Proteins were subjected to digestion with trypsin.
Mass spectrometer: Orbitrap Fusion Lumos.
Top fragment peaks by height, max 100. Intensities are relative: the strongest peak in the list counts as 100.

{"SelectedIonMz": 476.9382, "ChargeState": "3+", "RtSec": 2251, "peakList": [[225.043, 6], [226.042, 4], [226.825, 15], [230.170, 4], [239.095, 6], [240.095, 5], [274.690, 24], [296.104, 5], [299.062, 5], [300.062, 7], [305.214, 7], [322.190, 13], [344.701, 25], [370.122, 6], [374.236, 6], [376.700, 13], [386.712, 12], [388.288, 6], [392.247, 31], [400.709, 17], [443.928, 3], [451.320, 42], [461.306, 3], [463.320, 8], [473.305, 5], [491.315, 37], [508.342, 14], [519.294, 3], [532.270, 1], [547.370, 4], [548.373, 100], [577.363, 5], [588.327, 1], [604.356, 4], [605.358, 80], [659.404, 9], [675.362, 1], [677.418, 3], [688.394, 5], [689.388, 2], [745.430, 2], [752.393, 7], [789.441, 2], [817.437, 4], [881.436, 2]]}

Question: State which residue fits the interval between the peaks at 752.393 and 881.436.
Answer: The residue matching the gap of 129.043 is glutamate (E), residue mass 129.043.

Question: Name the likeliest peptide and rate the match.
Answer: [+304.2071]-SVNM[+15.9949]EPK[+304.2071], firm, 99%

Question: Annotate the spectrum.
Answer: y2 at 548.373 | b3 at 605.358 | y1 at 451.320 | b2 at 491.315 | b1 at 392.247 | y2++ at 274.690 | y3-H2O at 659.404 | a2 at 463.320 | tag ion at 305.214 | b4 at 752.393 | b2-H2O at 473.305 | a3 at 577.363 | b4-CH4SO at 688.394 | b5-CH4SO at 817.437 | y3 at 677.418 | b5 at 881.436 | b3-NH3 at 588.327

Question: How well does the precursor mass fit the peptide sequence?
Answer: Error in ppm: -0.8 (calculated m/z 476.9386).

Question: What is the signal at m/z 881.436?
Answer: At m/z 881.436: b5, corresponding to the first 5 residues (SVNME), charge 1+.

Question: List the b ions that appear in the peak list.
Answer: b1, b2, b3, b4 and b5.